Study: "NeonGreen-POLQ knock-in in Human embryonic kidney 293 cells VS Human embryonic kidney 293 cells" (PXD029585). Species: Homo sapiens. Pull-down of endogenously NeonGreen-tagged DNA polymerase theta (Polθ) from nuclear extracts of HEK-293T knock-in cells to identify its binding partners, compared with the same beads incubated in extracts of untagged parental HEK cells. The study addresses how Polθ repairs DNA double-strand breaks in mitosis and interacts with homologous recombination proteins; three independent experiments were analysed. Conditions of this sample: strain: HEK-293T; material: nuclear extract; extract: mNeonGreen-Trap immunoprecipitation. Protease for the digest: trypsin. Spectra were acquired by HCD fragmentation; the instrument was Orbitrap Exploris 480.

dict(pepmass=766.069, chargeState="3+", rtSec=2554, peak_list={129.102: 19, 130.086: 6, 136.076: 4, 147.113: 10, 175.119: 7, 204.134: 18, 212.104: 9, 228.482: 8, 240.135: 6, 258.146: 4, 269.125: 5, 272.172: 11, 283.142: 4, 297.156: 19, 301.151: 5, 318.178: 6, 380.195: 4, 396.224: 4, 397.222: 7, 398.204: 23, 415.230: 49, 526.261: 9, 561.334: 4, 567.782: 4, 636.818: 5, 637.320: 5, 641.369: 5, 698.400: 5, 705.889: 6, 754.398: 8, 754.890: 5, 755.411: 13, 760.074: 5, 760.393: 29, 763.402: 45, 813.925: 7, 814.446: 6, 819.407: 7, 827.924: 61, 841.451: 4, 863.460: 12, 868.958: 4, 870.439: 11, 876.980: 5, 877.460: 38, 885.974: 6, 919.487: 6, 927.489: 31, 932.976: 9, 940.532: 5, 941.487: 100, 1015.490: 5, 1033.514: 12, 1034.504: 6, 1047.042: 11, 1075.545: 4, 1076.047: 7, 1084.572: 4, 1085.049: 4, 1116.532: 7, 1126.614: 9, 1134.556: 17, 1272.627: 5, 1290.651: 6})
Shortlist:
  RLLGTREVLNEEDEVQPNGK | probable
Modified residues: none; Calculated monoisotopic mass: 2295.1819 Da; Bonds covered: 9 of 19; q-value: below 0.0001; Protein match: Fatty acid CoA ligase Acsl3 (ACSL3, O95573); Protein's organism: Homo sapiens; Residues the ladder does not order: R1-E11
Ions assigned: 147.113 [y1+], 204.134 [y2+], 318.178 [y3+], 415.230 [y4+], 641.369 [b11++], 705.889 [b12++], 763.402 [b13++], 827.924 [b14++], 877.460 [b15++], 941.487 [b16++], 1047.042 [b18++], 1075.545 [b19++], 129.102 [y1-H2O+], 130.086 [y1-NH3+], 301.151 [y3-NH3+], 397.222 [y4-H2O+], 398.204 [y4-NH3+], 526.261 [y5-NH3+], 754.398 [b13-H2O++], 754.890 [b13-NH3++], 819.407 [b14-NH3++], 932.976 [b16-NH3++], 760.393 [precursor-NH3+++], 212.104 [internal PN], 269.125 [internal PNG], 1076.047 [b19++ isotope]